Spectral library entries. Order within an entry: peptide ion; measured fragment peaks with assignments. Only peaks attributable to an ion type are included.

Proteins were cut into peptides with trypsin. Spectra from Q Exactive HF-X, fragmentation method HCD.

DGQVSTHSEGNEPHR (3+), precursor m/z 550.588
101.07 50.63 imm Q
102.06 6.96 imm E
110.07 23.96 imm H
145.06 25.56 a2
155.05 4.55 b2-H2O
172.07 24.04 int(GN)
173.06 45.85 b2
175.12 25.24 y1
186.09 15.58 int(GQ)
205.12 14.42 y3²⁺
225.10 4.58 int(HS)
239.12 8.92 int(TH)
260.64 5.25 y4-H2O²⁺
283.11 28.93 b3-H2O
301.12 63.92 b3
308.14 5.55 int(STH-H2O)
312.18 6.62 y2
326.15 13.01 int(STH)
400.19 5.82 b4
409.24 71.34 y3
413.18 4.40 int(STHS)
425.22 6.16 int(VSTH)
522.74 13.76 y9-H2O²⁺
531.75 52.78 y9²⁺
538.28 10.44 y4
544.91 6.93 parent-NH3³⁺
573.26 12.12 y10-H2O²⁺
582.27 22.03 y10²⁺
616.78 23.01 y11-H2O²⁺
625.79 100.00 y11²⁺
652.32 6.42 y5
666.32 18.65 y12-H2O²⁺
675.32 90.72 y12²⁺
709.35 23.67 y6
730.35 5.29 y13-H2O²⁺
730.84 29.05 y13-NH3²⁺
739.35 5.80 y13²⁺
838.39 15.30 y7
925.43 44.73 y8
941.41 6.79 b9
1062.48 6.45 y9
How sure: 0.99

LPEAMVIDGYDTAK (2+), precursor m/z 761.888
104.05 22.87 imm M
129.10 52.74 y1-H2O
130.09 28.71 y1-NH3
136.08 100.00 imm Y
147.11 70.51 y1
183.15 42.88 a2
211.15 43.18 b2
298.14 75.15 int(PEA)
302.16 20.25 int(AMV)
319.20 22.92 y3
340.19 33.16 b3
411.23 27.49 b4
429.19 38.43 int(PEAM)
434.23 17.90 y4
528.25 33.75 int(PEAMV)
542.27 20.12 b5
641.34 28.62 b6
654.32 46.81 y6
705.34 79.97 y13²⁺
769.35 51.00 y7
882.43 95.55 y8
981.50 70.14 y9
1112.54 51.11 y10
1183.58 58.01 y11
1312.62 43.29 y12
How sure: 0.99

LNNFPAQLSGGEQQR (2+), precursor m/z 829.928
120.08 3.07 imm F
169.10 1.57 int(PA)
175.12 4.79 y1
200.14 1.38 a2
211.11 1.97 b2-NH3
228.14 29.86 b2
229.10 5.82 int(NN)
234.13 11.15 int(NF-CO)
262.12 3.55 int(NF)
297.16 8.33 int(PAQ)
314.19 2.66 a3
324.17 1.48 b3-H2O
325.15 4.72 b3-NH3
342.18 42.24 b3
376.17 6.02 int(NNF)
410.25 3.26 int(PAQL)
431.24 4.00 y3
444.23 8.26 int(FPAQ)
461.26 19.76 a4
471.24 1.80 b4-H2O
472.23 3.65 b4-NH3
489.25 13.85 b4
560.29 1.33 y4
576.80 1.21 y11-H2O²⁺
577.29 2.57 y11-NH3²⁺
585.80 19.45 y11²⁺
617.31 3.52 y5
659.34 8.17 y12²⁺
674.33 12.81 y6
761.36 30.20 y7
768.38 2.08 b7-NH3
785.40 2.13 b7
821.41 2.70 parent-NH3²⁺
874.45 18.60 y8
881.46 1.61 b8-NH3
898.49 1.64 b8
985.48 2.22 y9-NH3
1002.51 9.47 y9
1073.55 9.03 y10
1152.58 1.67 y11-H2O
1153.58 4.52 y11-NH3
1170.60 100.00 y11
1317.67 5.86 y12
1431.71 2.34 y13
How sure: 0.99

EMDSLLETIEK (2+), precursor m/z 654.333
102.06 9.31 a1
129.10 16.41 y1-H2O
130.09 9.44 y1-NH3
147.11 19.89 y1
233.10 49.54 a2
243.08 36.43 b2-H2O
258.15 100.00 y2-H2O
261.09 9.71 b2
276.16 21.35 y2
296.20 14.24 int(SLL-H2O)
314.21 10.83 int(SLL)
344.19 8.77 int(LET)
358.11 22.06 b3-H2O
371.23 22.61 y3-H2O
389.24 13.65 y3
445.14 34.62 b4-H2O
490.29 31.70 y4
601.33 11.55 y5-H2O
619.34 43.84 y5
732.42 84.65 y6
845.51 24.07 y7
932.54 22.25 y8
1047.57 42.47 y9
How sure: 0.99

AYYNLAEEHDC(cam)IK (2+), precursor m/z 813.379
110.07 8.91 imm H
129.10 12.15 y1-H2O
130.09 10.24 y1-NH3
136.08 93.31 imm Y
147.11 22.64 y1
200.14 5.91 int(NL-CO)
207.12 68.26 a2
228.14 8.62 int(NL)
235.11 56.49 b2
250.12 7.46 int(YN-CO)
260.20 7.21 y2
278.12 39.26 int(YN)
299.18 6.60 int(NLA)
391.20 11.33 int(YNL)
398.18 18.75 b3
420.23 16.67 y3
441.18 7.71 int(YYN)
462.24 8.76 int(YNLA)
467.20 7.09 int(AEEH)
484.22 4.90 a4
501.23 5.35 y8²⁺
512.22 19.64 b4
535.26 19.52 y4
557.77 6.40 y9²⁺
597.31 10.11 a5
608.28 7.24 b5-NH3
614.79 16.22 y10²⁺
625.31 16.86 b5
672.32 24.90 y5
687.81 7.42 y11-NH3²⁺
696.33 47.36 y11²⁺
777.86 6.82 y12²⁺
783.35 8.90 y6-H2O
801.37 24.74 y6
804.87 11.91 parent-NH3²⁺
912.40 8.40 y7-H2O
930.41 39.50 y7
983.43 6.16 y8-H2O
1001.45 100.00 y8
1114.53 31.42 y9
1206.52 4.32 b10
1211.56 5.93 y10-NH3
1228.58 31.67 y10
1366.56 4.63 b11
1391.64 19.56 y11
How sure: 0.99